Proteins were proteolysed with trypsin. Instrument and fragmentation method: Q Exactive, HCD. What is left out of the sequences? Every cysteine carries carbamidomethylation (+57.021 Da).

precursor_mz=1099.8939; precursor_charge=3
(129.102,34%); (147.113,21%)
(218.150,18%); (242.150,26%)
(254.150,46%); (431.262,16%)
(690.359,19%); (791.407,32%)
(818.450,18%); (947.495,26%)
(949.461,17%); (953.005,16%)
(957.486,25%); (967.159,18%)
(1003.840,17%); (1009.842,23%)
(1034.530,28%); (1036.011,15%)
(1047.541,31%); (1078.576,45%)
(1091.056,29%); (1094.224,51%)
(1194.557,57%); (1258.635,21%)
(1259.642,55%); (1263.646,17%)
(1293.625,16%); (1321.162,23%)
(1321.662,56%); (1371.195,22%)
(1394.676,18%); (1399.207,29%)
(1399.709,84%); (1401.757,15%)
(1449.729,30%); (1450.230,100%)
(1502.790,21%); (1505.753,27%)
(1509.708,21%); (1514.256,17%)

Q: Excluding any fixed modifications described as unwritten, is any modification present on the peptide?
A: No, nothing to report.

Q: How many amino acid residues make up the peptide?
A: It contains 33 residues.

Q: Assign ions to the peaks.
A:
129.102  y1-H2O
147.113  y1
218.150  y2
242.150  IQ internal
254.150  b3-H2O
431.262  y4
690.359  y7
791.407  y8
947.495  y10
1034.530  y11
1094.224  precursor-NH3^3
1194.557  y12
1263.646  y25^2
1293.625  y13
1321.162  y26^2
1321.662  y26^2 isotope
1394.676  y14
1399.207  y28^2
1399.709  y28^2 isotope
1401.757  b14
1449.729  y29^2
1450.230  y29^2 isotope
1509.708  y15

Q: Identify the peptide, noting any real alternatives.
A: GTIQTGVDTSKTVLTGTKDTVCSGVTGAMNVAK
Estimated confidence: very high

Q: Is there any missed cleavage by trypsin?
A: 2; cleavage was missed after K11 and K18.